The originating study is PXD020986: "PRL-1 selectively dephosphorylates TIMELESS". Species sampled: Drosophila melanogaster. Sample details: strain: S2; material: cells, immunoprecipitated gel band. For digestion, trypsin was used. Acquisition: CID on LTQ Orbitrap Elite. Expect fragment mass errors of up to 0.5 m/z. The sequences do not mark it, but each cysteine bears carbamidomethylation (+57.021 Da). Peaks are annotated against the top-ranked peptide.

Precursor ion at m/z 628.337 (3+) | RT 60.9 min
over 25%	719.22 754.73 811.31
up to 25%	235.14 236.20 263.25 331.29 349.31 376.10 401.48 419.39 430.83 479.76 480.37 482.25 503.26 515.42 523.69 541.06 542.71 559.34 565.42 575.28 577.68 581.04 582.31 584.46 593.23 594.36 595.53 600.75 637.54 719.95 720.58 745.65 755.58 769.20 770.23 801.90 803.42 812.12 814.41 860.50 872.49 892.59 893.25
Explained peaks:
a2 235.14
b2 263.25
y8++ 523.69
y13+++ 541.06
y9++ 581.04
a5 582.31
y14+++ 595.53
y10++ 637.54
y11++ 719.22
y12++ 754.73
y13++ 811.31
Sequence: VYIAYLDSVHFFRPR [0.99]
Intensity explained: 75% | Bond coverage: 7 of 14 | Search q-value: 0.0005 | Taxon: Drosophila melanogaster | Residues the ladder does not order: S8-R15